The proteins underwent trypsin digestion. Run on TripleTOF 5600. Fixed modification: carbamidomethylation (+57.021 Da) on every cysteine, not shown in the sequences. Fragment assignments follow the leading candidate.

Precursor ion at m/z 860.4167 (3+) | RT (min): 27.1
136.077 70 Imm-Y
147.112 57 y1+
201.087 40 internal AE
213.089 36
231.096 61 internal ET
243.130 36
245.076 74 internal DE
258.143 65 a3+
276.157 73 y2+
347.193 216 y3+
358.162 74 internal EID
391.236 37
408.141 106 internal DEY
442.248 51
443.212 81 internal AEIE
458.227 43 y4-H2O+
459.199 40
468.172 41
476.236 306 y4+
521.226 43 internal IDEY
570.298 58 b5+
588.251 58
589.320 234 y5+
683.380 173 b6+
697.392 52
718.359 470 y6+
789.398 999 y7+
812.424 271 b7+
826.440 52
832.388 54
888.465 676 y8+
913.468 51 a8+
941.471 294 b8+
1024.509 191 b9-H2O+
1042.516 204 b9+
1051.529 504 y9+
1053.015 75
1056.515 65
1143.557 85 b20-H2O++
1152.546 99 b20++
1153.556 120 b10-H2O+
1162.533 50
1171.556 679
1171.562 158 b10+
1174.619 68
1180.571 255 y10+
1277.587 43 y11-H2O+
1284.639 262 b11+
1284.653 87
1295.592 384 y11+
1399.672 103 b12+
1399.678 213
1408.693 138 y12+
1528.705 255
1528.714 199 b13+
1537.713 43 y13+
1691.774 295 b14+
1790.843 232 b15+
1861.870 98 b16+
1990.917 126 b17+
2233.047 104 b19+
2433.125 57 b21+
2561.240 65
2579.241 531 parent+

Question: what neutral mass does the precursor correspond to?
2578.228 Da, found by subtracting 1.00728 from the m/z and multiplying the difference by 3.

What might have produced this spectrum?
DGLRQLEETEIDEYVAEIEAEK - 0.99

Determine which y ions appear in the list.
y1, y2, y3, y4, y5, y6, y7, y8, y9, y10, y11, y12 and y13.

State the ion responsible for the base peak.
The ion y7+ gives the peak at m/z 789.398; it corresponds to the last 7 residues (AEIEAEK), charge 1+.

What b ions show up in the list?
b5, b6, b7, b8, b9, b10, b11, b12, b13, b14, b15, b16, b17, b19, b20 and b21.

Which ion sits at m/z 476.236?
At m/z 476.236: y4+, corresponding to the last 4 residues (EAEK), charge 1+.